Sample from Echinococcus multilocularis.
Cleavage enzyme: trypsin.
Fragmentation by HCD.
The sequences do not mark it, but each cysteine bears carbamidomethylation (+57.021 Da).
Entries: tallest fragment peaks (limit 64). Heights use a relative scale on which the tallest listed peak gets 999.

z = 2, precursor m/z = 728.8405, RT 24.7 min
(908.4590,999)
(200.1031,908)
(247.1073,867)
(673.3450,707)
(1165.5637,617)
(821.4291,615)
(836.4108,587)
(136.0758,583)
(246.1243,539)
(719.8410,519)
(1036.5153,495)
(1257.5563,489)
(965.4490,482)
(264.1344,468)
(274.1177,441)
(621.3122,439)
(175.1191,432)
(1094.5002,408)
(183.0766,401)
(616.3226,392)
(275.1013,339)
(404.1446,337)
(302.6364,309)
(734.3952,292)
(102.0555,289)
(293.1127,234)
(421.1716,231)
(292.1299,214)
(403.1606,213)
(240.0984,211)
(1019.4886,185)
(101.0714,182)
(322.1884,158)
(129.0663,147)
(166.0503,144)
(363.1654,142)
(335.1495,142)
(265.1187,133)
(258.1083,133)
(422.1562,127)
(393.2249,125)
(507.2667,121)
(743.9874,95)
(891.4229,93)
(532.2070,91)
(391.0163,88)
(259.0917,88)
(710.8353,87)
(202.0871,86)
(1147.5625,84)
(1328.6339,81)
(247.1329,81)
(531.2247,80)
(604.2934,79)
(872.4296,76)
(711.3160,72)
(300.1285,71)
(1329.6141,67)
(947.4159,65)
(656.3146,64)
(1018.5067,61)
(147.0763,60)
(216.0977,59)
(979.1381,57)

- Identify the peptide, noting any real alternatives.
  1) QYEQSSLNNAFR 90%

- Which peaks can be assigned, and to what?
  908.4590 is y8; 1165.5637 is y10; 821.4291 is y7; 136.0758 is immonium Y; 719.8410 is precursor-H2O 2+; 1036.5153 is y9; 264.1344 is a2; 274.1177 is b2-H2O; 621.3122 is y5; 175.1191 is y1; 275.1013 is b2-NH3; 404.1446 is b3-NH3; 734.3952 is y6; 102.0555 is immonium E; 293.1127 is internal YE; 421.1716 is b3; 292.1299 is b2; 403.1606 is b3-H2O; 240.0984 is internal EQ-H2O; 1019.4886 is y9-NH3; 101.0714 is a1; 322.1884 is y2; 265.1187 is internal YE-CO; 258.1083 is internal EQ; 393.2249 is y3; 507.2667 is y4; 891.4229 is y8-NH3; 532.2070 is b4-NH3; 1147.5625 is y10-H2O; 1328.6339 is y11; 531.2247 is b4-H2O; 300.1285 is internal NNA; 1018.5067 is y9-H2O; 216.0977 is internal QS

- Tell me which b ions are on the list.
  b2 and b3.

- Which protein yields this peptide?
  Dynein light chain type 1 2 (EmuJ_000967000, A0A068YI72), residues 188 to 199.